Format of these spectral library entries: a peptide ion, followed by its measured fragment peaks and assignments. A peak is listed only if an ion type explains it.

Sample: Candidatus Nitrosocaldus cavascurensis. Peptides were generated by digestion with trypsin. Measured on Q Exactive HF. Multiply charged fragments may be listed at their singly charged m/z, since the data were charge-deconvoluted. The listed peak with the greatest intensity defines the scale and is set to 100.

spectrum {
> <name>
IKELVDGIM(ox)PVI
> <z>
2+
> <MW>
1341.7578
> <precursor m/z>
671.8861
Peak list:
132.102=5 [y1]
231.170=7 [y2]
242.186=15 [b2]
286.140=13 [DGI internal]
318.148=13 [GIM(ox) internal]
328.223=88 [y3]
344.164=11 [M(ox)PV internal]
353.217=5 [b3-H2O]
371.228=9 [b3]
433.176=27 [DGIM(ox) internal]
470.299=8 [KELV internal]
475.258=15 [y4]
484.313=5 [b4]
508.279=7 [b9++]
583.382=15 [b5]
698.409=16 [b6]
737.412=6 [b7-H2O]
755.428=16 [b7]
840.519=23 [a8]
868.512=38 [b8]
951.550=44 [b9-CH4SO]
997.541=6 [b9-H2O]
1015.550=100 [b9]
}
Confidence: confident